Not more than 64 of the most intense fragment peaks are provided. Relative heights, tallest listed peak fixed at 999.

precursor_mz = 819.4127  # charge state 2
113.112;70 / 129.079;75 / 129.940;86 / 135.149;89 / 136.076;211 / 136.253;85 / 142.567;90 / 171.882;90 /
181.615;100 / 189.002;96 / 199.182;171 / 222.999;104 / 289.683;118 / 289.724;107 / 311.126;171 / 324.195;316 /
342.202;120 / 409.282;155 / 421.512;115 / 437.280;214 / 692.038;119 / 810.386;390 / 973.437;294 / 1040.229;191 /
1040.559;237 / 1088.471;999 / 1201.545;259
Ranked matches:
1. [-17.0265]-QLVLIDYGDQYTAR, 90%
Mods: cyclisation to pyroglutamate on the N-terminus | Calculated monoisotopic mass: 1636.8097 Da | Precursor mass error: +0.7 ppm | Matched intensity: 58% | Bond coverage: 5 of 13 | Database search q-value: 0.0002 | Protein: Nucleoside diphosphate kinase homolog 7 (NME7, Q9Y5B8) | Residues: 72-85 | Organism: Homo sapiens
Peak assignments:
* 810.386 = y7
* 973.437 = y8
* 1088.471 = y9
* 1201.545 = y10
* 324.195 = b3
* 437.280 = b4
* 409.282 = a4
* 342.202 = int(LID)
* 136.076 = imm(Y)

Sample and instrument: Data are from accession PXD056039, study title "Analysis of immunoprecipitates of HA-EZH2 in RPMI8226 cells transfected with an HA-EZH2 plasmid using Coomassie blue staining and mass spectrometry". Species of origin: Homo sapiens. Conditions of this sample: strain: RPMI8226; material: myeloma cell line immunoprecipitate; genotype: transfected with HA-EZH2 plasmid; treatment: anti-HA immunoprecipitation (bait HA-EZH2); extract: anti-HA immunoprecipitate, SDS-PAGE gel band, trypsin digest. Cleavage enzyme: trypsin. MS/MS on LTQ Orbitrap, fragmentation by HCD.